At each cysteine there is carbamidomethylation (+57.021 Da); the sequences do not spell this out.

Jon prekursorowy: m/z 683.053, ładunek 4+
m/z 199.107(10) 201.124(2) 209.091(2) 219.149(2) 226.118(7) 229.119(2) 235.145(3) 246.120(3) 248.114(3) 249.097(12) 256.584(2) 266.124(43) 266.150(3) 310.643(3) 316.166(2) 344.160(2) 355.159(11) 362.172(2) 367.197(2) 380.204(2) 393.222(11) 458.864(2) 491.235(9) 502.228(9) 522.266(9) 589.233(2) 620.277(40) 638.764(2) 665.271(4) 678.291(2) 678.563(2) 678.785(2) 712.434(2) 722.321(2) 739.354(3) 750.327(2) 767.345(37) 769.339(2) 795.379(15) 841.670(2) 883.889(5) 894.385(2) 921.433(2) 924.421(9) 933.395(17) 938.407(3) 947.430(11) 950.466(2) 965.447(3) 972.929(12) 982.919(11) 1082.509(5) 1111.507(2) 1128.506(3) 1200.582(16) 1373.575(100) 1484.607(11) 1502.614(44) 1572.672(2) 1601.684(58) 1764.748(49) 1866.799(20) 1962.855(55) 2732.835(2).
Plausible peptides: {"HQPQEFPTYVEPTNDEICEAFR with a sodium ion in place of a proton (+21.982 Da); the site is not settled": "good, 90%"}
Explained peaks: 393.222 is y3; 522.266 is y4; 795.379 is y6; 924.421 is y7; 638.764 is y10(2+); 1373.575 is y11; 1502.614 is y12; 1601.684 is y13; 1764.748 is y14; 933.395 is y15(2+); 1962.855 is y16; 266.124 is b2; 491.235 is b4; 246.120 is b4(2+); 620.277 is b5; 310.643 is b5(2+); 767.345 is b6; 965.447 is b8; 1128.506 is b9; 665.271 is y5-17; 678.291 is y11-18(2+); 1484.607 is y12-18; 972.929 is y16-18(2+); 248.114 is b2-18; 249.097 is b2-17; 947.430 is b8-18; 894.385 is b15-18(2+); 739.354 is a6; 199.107 is internal PT; 201.124 is internal VE-28; 226.118 is internal QP; 229.119 is internal VE; 344.160 is internal PTY-18; 355.159 is internal PQE; 362.172 is internal PTY; 502.228 is internal PQEF

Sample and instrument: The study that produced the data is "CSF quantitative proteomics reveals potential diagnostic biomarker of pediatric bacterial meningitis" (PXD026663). This one is from Homo sapiens. Sample details: material: cerebrospinal fluid. Peptides were produced with trypsin as the protease. MS used: Q Exactive. Peaks come from MaxQuant's processed lists, in which most multiply charged fragments are given as 1+.